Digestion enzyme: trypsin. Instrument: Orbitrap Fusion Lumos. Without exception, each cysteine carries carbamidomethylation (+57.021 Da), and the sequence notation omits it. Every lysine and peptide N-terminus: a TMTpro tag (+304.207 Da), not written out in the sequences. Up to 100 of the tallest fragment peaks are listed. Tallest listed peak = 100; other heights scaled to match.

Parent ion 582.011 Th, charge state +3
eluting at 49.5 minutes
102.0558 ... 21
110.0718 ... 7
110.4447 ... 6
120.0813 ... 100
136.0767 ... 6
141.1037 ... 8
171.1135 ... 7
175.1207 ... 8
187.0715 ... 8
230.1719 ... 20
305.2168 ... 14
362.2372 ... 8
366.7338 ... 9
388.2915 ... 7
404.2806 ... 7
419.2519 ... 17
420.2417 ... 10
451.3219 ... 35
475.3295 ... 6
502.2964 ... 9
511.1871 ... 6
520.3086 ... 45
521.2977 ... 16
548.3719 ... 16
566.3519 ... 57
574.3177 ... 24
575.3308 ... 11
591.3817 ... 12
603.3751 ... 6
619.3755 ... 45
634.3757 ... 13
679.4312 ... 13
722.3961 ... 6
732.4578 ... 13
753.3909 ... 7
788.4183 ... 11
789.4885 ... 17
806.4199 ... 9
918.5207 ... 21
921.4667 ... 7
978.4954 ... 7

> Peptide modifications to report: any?
No, none to report.

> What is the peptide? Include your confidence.
NTVLGEFIDK, 0.99

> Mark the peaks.
102.0558 imm E
120.0813 imm F
171.1135 int(LG)
187.0715 int(GE)
305.2168 intact tag
419.2519 b1
451.3219 y1
502.2964 b2-H2O
520.3086 b2
566.3519 y2
591.3817 a3
619.3755 b3
679.4312 y3
732.4578 b4
789.4885 b5
918.5207 b6

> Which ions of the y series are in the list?
y1, y2 and y3.

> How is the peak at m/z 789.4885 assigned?
m/z 789.4885 = b5; the first 5 residues (NTVLG), charge 1+.